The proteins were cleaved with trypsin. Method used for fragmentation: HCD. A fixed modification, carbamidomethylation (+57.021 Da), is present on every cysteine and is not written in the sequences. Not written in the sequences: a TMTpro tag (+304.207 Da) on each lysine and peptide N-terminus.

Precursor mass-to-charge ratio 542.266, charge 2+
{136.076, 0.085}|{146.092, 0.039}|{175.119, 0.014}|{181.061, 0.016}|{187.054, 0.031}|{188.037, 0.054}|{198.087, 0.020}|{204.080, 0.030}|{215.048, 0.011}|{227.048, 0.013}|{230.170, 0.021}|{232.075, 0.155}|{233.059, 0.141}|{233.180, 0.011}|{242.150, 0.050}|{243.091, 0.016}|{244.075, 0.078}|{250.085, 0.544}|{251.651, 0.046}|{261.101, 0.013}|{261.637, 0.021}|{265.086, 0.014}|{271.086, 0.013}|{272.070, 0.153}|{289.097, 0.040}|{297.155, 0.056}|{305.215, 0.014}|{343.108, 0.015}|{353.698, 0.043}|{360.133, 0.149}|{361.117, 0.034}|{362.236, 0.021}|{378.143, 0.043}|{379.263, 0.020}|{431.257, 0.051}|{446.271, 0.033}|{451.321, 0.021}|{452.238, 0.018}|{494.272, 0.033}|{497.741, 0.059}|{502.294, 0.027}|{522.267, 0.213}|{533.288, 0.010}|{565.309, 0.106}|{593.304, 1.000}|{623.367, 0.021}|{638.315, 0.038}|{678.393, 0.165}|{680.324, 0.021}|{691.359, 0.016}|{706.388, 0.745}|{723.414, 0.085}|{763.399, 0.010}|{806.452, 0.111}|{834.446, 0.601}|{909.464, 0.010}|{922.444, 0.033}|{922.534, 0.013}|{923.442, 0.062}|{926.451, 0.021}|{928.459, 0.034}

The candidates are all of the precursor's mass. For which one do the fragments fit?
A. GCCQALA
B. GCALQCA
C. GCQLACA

GCALQCA, listed as B.

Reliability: very strong
Fragment annotation: 232.08 [y2-18], 242.15 [internal LQ], 250.09 [y2], 261.10 [internal QC-28], 289.10 [internal QC], 305.22 [tag ion], 360.13 [y3-18], 361.12 [y3-17], 362.24 [b1], 378.14 [y3], 494.27 [a2], 522.27 [b2], 565.31 [a3], 593.30 [b3], 678.39 [a4], 706.39 [b4], 806.45 [a5], 834.45 [b5]